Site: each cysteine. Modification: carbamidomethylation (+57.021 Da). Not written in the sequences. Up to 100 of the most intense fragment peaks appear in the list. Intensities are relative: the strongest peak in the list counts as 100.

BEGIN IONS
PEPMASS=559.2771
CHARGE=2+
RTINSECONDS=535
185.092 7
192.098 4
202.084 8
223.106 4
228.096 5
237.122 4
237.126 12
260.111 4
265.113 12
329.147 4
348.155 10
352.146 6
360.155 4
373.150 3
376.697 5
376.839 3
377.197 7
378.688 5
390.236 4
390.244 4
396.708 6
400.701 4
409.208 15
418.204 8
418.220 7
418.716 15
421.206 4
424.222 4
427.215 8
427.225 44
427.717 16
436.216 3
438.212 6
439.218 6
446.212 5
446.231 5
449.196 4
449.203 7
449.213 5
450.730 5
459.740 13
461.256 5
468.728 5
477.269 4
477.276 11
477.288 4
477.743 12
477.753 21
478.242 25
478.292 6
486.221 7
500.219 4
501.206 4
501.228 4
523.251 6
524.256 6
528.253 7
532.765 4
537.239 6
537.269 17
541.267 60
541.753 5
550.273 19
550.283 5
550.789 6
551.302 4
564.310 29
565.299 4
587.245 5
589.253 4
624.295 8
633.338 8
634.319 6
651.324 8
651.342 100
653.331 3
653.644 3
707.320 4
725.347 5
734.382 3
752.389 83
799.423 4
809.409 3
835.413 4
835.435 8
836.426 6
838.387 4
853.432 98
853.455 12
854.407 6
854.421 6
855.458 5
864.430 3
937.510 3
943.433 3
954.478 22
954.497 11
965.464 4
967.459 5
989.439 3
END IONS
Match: YTTTSSSSRK
Confidence in the match: near certain
Close rivals: nothing close
Formula: C45H76N14O19 | Precursor mass error: -1.3 ppm | Explained intensity: 50% | Bond coverage: 8 of 9 | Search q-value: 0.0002 | Observed mass: 1116.540 Da
Peak annotations: 237.122 is a2+ | 265.113 is b2+ | 348.155 is b3-H2O+ | 376.697 is y7++ | 390.244 is y3+ | 418.204 is internal-SSSR | 418.220 is y8-H2O++ | 418.716 is y8-NH3++ | 427.225 is y8++ | 449.203 is b4-H2O+ | 477.276 is y4+ | 477.743 is y9++ | 486.221 is b9++ | 550.273 is prec-H2O++ | 564.310 is y5+ | 633.338 is y6-H2O+ | 634.319 is y6-NH3+ | 651.342 is y6+ | 734.382 is y7-H2O+ | 752.389 is y7+ | 835.435 is y8-H2O+ | 853.432 is y8+ | 954.478 is y9+

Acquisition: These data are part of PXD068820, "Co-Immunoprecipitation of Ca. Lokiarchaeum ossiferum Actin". Species sampled: Candidatus Lokiarchaeum ossiferum. Mild formaldehyde crosslinking, detergent lysis, anti-Lokiactin or IgG magnetic-bead IP; on-bead LysC/trypsin digestion, C18 StageTips; nanoLC (Aurora C18, 60 min gradient) on timsTOF HT in DDA-PASEF mode; FragPipe label-free quantification. Proteolysis was carried out with trypsin. Instrument: timsTOF HT.